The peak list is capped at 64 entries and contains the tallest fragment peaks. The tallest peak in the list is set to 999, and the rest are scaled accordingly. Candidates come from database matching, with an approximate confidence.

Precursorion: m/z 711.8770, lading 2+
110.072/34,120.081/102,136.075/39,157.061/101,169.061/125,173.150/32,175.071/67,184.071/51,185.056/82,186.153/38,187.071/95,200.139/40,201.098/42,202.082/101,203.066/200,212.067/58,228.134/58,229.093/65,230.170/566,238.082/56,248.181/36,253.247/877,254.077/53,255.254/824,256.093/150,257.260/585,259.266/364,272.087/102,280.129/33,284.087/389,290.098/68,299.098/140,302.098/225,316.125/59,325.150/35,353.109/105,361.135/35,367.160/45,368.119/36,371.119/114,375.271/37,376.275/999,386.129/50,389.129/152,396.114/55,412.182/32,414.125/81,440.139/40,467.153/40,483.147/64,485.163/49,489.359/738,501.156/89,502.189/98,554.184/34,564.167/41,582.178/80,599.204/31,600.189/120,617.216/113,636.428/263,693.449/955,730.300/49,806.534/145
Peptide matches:
#1 [+42.0106]-GSDSNNLGFLK[+229.1629], 99%
Modified residues: acetylation on the N-terminus and a TMT 6/10/11-plex tag on K11; Molecular formula: C59[13C]4H100N15[15N]O21; Calculated mass: 1421.7353 Da; Intensity explained: 59%; Cleavages seen: 8 of 10
Labelled peaks: y(1) 376.275; y(4) 693.449; y(2) 489.359; whole tag 230.170; b(3)-H2O 284.087; y(3) 636.428; b(3) 302.098; SD internal 203.066; b(4) 389.129; y(5) 806.534; b(2)-H2O 169.061; b(6)-NH3 600.189; b(4)-H2O 371.119; b(6) 617.216; SDS-H2O internal 272.087; imm. F 120.081; SN internal 202.082; b(2) 187.071; SD-H2O internal 185.056; SDS internal 290.098; SD-CO internal 175.071; NN internal 229.093; SNN internal 316.125; NL internal 228.134; SN-H2O internal 184.071; b(5)-H2O 485.163; b(7) 730.300; NN-CO internal 201.098; NL-CO internal 200.139; a(4) 361.135; b(6)-H2O 599.204

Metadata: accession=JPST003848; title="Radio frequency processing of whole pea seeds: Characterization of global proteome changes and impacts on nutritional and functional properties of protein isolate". Species sampled: Lathyrus oleraceus subsp. oleraceus. Protease used: trypsin. The mass spectrometer used for acquisition was Q Exactive.